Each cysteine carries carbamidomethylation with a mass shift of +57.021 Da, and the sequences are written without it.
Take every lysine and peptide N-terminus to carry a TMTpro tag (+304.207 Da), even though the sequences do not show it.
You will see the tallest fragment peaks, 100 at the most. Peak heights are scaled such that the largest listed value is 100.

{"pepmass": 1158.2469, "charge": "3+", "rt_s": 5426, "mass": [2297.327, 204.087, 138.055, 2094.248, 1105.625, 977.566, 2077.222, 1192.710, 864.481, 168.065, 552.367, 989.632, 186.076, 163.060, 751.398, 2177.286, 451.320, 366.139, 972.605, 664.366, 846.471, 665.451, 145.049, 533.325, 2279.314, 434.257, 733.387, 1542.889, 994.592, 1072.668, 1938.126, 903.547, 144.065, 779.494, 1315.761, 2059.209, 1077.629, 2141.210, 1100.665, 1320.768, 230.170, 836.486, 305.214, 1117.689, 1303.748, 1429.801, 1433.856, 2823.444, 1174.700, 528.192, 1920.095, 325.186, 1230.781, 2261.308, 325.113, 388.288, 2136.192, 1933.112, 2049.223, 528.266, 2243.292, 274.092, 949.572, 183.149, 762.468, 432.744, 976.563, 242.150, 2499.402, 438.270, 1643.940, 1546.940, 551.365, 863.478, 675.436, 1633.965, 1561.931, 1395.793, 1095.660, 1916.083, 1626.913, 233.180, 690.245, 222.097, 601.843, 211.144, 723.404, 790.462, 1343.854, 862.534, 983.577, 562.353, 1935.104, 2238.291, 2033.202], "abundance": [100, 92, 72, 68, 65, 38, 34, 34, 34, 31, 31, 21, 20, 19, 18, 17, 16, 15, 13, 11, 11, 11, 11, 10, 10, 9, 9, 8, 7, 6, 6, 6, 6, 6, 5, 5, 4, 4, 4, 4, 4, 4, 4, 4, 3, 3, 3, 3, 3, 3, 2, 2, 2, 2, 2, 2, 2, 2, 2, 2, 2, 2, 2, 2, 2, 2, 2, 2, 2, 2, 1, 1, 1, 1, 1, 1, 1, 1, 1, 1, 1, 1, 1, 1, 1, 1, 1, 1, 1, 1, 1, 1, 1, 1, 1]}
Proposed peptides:
- EVMSLLQPLN[+1378.4757]ITK - fairly high, 90%
Modifications: an N-glycan of composition HexNAc2Hex6 on N10
Chemical formula: C134[13C]14H252N20[15N]4O66S
Monoisotopic mass: 3471.7172 Da
Matched intensity: 77%
Backbone bonds with an ion: 11 of 12
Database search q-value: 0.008
Organism: Rattus norvegicus
Peak annotations:
138.055: HexNAc fragment
144.065: HexNAc fragment
168.065: HexNAc-2H2O
183.149: internal-PL-CO
186.076: HexNAc-H2O
204.087: HexNAc
211.144: internal-PL
242.150: internal-LQ
305.214: tag ion
325.186: internal-PLN
366.139: HexHexNAc
434.257: b1
438.270: internal-PLNI
451.320: y1
528.192: Hex2HexNAc
533.325: b2
552.367: y2
664.366: b3
665.451: y3
723.404: a4
733.387: b4-H2O
751.398: b4
762.468: y4-NH3
779.494: y4
836.486: a5
846.471: b5-H2O
864.481: b5
949.572: a6
972.605: y6-NH3
977.566: b6
989.632: y6
1077.629: a7
1100.665: y7-NH3
1105.625: b7
1117.689: y7
1230.781: y8
1315.761: b9
1343.854: y9
1429.801: b10
1542.889: b11
1561.931: y11
1626.913: b12-NH3
1643.940: b12
2094.248: Y0
2297.327: Y1

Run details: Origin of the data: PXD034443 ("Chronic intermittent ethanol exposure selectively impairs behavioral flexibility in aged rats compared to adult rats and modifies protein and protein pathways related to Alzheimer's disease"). Source species: Rattus norvegicus. Experimental condition: material: hippocampus; time: young adult (8 weeks old at start); tmt mix: ethanol gavage and water gavage rats; fraction: 17. The proteins were cleaved with trypsin. Analysis was carried out on Q Exactive HF.